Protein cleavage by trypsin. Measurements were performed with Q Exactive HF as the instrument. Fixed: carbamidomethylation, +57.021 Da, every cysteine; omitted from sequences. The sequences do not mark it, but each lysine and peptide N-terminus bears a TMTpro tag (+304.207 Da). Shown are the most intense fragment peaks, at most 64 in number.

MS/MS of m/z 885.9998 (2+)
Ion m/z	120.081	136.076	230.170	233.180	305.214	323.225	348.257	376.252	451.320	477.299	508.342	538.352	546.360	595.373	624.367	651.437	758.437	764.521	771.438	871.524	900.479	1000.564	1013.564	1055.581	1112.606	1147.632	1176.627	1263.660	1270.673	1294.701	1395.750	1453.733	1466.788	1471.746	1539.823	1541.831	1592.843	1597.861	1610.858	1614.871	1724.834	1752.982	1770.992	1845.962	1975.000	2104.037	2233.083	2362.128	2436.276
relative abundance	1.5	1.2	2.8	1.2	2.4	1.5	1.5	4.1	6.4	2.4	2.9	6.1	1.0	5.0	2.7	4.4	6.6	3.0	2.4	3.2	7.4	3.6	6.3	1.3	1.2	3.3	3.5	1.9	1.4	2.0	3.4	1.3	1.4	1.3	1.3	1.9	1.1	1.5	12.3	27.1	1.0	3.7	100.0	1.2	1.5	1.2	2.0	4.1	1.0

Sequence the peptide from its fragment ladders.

The neutral mass is 1769.985 Da for the 2+ precursor at m/z 885.9998.

The y ions, taken from the C-terminus, build up from water plus a proton (19.018):
y1 451.320: +432.302 = K(+304.21)
y2 508.342: +57.022 = G
y3 595.373: +87.031 = S
y4 758.437: +163.064 = Y
y5 871.524: +113.087 = L/I
y6 1000.564: +129.040 = E
y7 1147.632: +147.068 = F
y8 1294.701: +147.069 = F
y9 1395.750: +101.049 = T
MH+ minus the last y ion: 375.24 = A with the terminal +304.21

b series, N-terminal end first, starting from the mass of a proton (1.007):
b1 376.252: +375.245 = A with the terminal +304.21
b2 477.299: +101.047 = T
b3 624.367: +147.068 = F
b4 771.438: +147.071 = F
b5 900.479: +129.041 = E
b6 1013.564: +113.085 = L/I
b7 1176.627: +163.063 = Y
b8 1263.660: +87.033 = S
Step from the last b ion to MH+ less water: 489.32 = possibly G + K(+304.21)

The matching peptide is ATFFEIYSGK; 1769.985 Da is its calculated mass. The ladders do not distinguish L from I.

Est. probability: 0.99
Peak identities:
  451.320 y1
  508.342 y2
  595.373 y3
  758.437 y4
  871.524 y5
  1000.564 y6
  1147.632 y7
  1294.701 y8
  1395.750 y9
  376.252 b1
  477.299 b2
  624.367 b3
  771.438 b4
  900.479 b5
  1013.564 b6
  1176.627 b7
  1263.660 b8
  348.257 a1
  1770.992 prec
  120.081 immonium F
  136.076 immonium Y
  305.214 tag ion